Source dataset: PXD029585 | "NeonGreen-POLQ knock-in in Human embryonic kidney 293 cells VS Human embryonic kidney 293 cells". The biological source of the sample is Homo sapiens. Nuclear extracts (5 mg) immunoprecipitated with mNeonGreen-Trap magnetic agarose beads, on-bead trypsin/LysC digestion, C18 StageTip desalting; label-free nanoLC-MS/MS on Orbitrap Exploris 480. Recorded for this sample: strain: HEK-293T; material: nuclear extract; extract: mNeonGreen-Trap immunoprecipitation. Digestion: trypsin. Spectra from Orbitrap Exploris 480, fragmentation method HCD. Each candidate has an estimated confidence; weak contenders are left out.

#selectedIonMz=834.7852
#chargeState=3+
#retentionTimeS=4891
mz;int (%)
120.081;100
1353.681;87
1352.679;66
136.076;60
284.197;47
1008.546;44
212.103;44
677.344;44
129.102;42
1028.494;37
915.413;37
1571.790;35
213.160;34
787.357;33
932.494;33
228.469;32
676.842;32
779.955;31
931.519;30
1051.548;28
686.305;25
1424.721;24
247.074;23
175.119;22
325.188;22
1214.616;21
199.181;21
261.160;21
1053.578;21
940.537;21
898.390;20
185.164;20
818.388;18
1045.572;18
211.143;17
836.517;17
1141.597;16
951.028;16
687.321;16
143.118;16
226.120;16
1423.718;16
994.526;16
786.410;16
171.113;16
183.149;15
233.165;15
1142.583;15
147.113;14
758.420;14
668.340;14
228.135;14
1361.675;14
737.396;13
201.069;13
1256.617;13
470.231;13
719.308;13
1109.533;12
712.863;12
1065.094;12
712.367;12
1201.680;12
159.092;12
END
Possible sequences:
1. KQLDYLGIPLFYGSGLTEFKGR | 90%
PTMs: none; Elemental formula: C118H180N28O32; Calculated mass: 2501.3318 Da; Matched intensity: 20%; Residues whose order the peaks leave open: K1-I8, P9-L10, S14-L16, T17-G21
Labelled peaks: 120.081 (imm. F) | 136.076 (imm. Y) | 175.119 (y1) | 737.396 (y6) | 786.410 (y14(2+)) | 931.519 (b8) | 994.526 (y9) | 1051.548 (y10) | 1214.616 (y11) | 1361.675 (y12)
Likely co-fragmented peptide: MDSSNLAVIFAPNLLQTSEGHEK, 3+, precursor 834.42. Ions: 147.113 (y1) | 247.074 (b2) | 470.231 (y4) | 686.305 (y6) | 787.357 (y7) | 915.413 (y8) | 1028.494 (y9) | 1352.679 (y12) | 1423.718 (y13)